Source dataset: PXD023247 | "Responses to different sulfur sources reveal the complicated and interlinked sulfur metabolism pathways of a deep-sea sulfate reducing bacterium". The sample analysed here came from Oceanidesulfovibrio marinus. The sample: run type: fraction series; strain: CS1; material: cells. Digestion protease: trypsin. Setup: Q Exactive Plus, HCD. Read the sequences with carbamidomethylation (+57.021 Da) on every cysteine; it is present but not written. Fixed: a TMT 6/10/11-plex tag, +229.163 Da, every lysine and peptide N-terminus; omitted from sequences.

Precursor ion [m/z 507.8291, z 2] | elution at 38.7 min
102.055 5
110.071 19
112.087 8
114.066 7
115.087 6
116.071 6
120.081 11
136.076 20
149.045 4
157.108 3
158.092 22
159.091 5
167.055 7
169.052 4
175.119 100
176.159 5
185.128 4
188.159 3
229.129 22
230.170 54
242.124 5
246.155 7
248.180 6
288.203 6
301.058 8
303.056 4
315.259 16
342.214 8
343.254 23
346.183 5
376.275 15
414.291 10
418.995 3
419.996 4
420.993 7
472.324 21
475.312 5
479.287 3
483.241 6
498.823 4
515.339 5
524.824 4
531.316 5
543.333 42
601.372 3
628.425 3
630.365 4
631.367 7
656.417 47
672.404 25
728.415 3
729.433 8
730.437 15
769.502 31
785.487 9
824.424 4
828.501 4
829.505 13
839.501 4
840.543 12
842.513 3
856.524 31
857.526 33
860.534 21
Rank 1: LAELIAR
Est. probability: 0.70
Alternative assignments: IAEILAR (0.30)
The I/L forms fit the peaks equally well.
Measured neutral mass: 1013.644 Da
Explained peaks under the best match:
102.055	E immonium
112.087	R-NH3 immonium
157.108	y1-H2O
158.092	y1-NH3
175.119	y1
185.128	internal IA
229.129	y2-NH3
230.170	whole tag
246.155	y2
315.259	a1
342.214	y3-NH3
343.254	b1
414.291	b2
472.324	y4
498.823	precursor-H2O^2
515.339	a3
543.333	b3
628.425	a4
656.417	b4
672.404	y6
769.502	b5
840.543	b6